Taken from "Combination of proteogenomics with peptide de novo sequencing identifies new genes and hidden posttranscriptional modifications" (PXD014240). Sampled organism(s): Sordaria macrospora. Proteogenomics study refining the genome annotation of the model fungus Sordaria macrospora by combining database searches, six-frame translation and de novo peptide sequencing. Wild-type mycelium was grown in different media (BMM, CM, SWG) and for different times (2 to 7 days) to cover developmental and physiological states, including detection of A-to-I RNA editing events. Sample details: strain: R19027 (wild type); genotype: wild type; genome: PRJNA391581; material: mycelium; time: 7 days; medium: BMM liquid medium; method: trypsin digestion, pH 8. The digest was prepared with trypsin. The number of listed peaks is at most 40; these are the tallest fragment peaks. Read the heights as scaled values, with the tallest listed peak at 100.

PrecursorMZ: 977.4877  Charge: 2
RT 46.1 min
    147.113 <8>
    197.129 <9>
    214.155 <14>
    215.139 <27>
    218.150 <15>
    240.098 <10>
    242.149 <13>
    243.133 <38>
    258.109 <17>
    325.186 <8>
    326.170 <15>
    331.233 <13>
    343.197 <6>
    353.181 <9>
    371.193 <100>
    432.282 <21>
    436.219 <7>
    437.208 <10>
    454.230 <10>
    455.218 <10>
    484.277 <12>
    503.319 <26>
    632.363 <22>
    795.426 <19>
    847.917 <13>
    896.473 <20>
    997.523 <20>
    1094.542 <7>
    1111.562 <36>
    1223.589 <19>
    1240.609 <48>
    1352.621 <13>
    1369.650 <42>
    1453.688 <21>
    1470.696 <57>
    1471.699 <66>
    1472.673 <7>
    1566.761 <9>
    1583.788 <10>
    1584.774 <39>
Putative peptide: IEQLTEENTTYEATLAK
Match probability: 0.99
Explained intensity: 84%
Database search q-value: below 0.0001
Protein match: Uncharacterized protein (SMACR_03465, A0A8S8ZXP4)
Location: 619-635
Protein's organism: Sordaria macrospora
Assignments:
y1+: 147.113
int(QL-CO): 214.155
a2+: 215.139
y2+: 218.150
int(EQ-H2O): 240.098
int(QL): 242.149
b2+: 243.133
int(EQ): 258.109
y3+: 331.233
a3+: 343.197
b3-H2O+: 353.181
b3+: 371.193
y4+: 432.282
b4+: 484.277
y5+: 503.319
y6+: 632.363
y7+: 795.426
y15-NH3++: 847.917
y8+: 896.473
y9+: 997.523
y10-NH3+: 1094.542
y10+: 1111.562
y11-NH3+: 1223.589
y11+: 1240.609
y12-NH3+: 1352.621
y12+: 1369.650
y13+: 1470.696
y13+ 13C: 1471.699
y14-NH3+: 1566.761
y14+: 1583.788